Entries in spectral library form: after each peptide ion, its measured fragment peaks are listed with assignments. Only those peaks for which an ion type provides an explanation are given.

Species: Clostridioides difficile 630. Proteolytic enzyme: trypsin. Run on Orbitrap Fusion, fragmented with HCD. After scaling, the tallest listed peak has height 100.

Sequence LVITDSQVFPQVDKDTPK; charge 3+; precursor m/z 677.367
  [147.112, 7] y1
  [185.165, 100] a2
  [187.144, 11] internal IT-28
  [197.129, 6] internal IT-18
  [213.160, 50] b2
  [215.139, 18] internal IT
  [216.097, 13] internal SQ
  [226.119, 9] internal PQ
  [226.156, 8] y2-18
  [244.166, 19] y2
  [315.166, 10] internal SQV
  [325.187, 6] internal PQV
  [330.165, 6] internal ITD
  [331.123, 11] internal DSQ
  [345.213, 10] y3
  [430.192, 9] internal DSQV
  [440.211, 7] internal PQVD
  [514.273, 9] y9^2
  [568.309, 9] internal PQVDK
  [588.337, 11] y5
  [703.364, 8] y6
  [852.927, 7] y15^2
  [930.485, 6] y8
  [1009.530, 7] y9-18
  [1027.542, 96] y9
  [1174.612, 41] y10
  [1273.686, 13] y11
Conf.: near certain, 99%